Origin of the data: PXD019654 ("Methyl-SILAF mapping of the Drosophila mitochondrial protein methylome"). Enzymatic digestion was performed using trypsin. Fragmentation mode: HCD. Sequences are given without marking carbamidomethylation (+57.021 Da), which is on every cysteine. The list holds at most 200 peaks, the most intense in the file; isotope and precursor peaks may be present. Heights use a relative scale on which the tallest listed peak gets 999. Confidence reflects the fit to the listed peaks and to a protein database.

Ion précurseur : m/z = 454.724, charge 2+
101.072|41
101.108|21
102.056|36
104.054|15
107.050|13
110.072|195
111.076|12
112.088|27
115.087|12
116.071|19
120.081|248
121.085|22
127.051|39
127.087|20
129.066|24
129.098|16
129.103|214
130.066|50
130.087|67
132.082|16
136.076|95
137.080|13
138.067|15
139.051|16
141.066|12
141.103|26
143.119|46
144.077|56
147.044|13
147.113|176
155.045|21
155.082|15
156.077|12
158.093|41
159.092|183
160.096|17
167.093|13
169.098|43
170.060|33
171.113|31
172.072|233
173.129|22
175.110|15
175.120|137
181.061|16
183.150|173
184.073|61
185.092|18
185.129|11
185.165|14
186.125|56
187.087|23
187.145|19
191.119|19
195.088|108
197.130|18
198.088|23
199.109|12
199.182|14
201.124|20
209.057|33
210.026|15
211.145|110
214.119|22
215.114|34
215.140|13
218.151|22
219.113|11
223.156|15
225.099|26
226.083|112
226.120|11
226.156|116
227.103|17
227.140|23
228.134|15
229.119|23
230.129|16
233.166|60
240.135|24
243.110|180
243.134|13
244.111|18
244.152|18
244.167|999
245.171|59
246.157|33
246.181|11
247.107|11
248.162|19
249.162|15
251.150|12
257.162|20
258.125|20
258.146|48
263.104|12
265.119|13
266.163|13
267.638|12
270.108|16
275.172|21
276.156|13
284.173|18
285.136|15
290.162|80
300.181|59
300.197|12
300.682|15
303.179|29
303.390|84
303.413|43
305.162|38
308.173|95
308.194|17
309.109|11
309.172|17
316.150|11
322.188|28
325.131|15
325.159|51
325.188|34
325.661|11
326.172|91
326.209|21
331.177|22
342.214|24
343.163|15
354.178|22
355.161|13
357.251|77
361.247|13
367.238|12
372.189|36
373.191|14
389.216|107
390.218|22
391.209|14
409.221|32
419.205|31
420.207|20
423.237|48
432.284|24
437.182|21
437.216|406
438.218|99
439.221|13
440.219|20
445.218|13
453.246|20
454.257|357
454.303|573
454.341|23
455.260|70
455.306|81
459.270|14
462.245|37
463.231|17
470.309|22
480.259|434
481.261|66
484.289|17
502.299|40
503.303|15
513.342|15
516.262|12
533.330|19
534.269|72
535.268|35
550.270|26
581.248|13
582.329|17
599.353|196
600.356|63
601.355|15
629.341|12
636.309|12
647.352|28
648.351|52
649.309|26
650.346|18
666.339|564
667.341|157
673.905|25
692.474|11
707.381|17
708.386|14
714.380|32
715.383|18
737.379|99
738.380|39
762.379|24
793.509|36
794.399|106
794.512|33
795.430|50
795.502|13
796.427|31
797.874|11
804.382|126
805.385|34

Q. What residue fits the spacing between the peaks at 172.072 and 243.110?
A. The observed gap, 71.038, agrees with the residue mass of alanine (A), 71.037.

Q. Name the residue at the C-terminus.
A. R = arginine.

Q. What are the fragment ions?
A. 175.120: y(1); 322.188: y(2); 423.237: y(3); 480.259: y(4); 666.339: y(5); 737.379: y(6); 794.399: y(7); 172.072: b(2); 243.110: b(3); 158.093: y(1)-NH3; 305.162: y(2)-NH3; 462.245: y(4)-H2O; 463.231: y(4)-NH3; 649.309: y(5)-NH3; 325.159: y(5)-NH3++; 155.045: b(2)-NH3; 225.099: b(3)-H2O; 226.083: b(3)-NH3; 144.077: a(2); 215.114: a(3); 112.088: Imm-R-NH3; 120.081: Imm-F; 159.092: Imm-W; 121.085: Imm-F isotope; 160.096: Imm-W isotope; 244.111: b(3) isotope; 325.661: y(5)-NH3++ isotope; 481.261: y(4) isotope; 667.341: y(5) isotope; 738.380: y(6) isotope

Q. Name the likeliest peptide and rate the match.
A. NGAWGTFR (99%)

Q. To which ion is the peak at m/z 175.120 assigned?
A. Ion y(1) is the peak at m/z 175.120: the last residue (R), charge 1+.